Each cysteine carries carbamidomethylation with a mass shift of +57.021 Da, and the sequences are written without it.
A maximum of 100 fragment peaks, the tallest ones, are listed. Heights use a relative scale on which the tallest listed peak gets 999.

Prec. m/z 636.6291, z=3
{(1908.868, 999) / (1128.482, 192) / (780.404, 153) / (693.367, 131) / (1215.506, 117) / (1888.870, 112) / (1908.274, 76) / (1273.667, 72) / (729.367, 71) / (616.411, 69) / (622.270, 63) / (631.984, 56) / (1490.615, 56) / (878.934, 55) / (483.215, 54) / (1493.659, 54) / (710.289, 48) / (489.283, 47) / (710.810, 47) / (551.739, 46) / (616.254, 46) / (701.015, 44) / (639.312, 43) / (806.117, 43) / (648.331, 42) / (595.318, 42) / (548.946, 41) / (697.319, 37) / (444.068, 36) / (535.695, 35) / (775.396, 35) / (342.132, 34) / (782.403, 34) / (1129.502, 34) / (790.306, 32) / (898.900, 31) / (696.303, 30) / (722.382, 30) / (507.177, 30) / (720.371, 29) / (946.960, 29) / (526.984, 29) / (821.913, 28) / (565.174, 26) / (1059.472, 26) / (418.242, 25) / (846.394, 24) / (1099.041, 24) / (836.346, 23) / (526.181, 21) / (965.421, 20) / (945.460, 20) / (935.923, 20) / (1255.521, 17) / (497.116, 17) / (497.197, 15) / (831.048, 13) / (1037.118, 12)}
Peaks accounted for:
b8	1128.482
y8	780.404
y7	693.367
b9	1215.506
b12	1490.615
b7²⁺	483.215
b11²⁺	710.289
y5	489.283
y4	418.242
b7	965.421
b10-NH3	1255.521
First choice: THHEMK[+86.0368]DYSGFAGVSR [40%] / another sequence or form [60%]
Measured neutral mass: 1906.865 Da

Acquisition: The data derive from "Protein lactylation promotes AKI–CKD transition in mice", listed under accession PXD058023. Taxon: Mus musculus. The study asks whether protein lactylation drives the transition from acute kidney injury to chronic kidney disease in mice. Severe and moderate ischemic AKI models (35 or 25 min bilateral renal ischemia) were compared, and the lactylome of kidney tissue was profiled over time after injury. The sample: material: kidney. Proteolysis: trypsin. The instrument in this experiment was timsTOF Pro. Where isotope peaks gave a fragment's charge, it was converted to its singly charged m/z.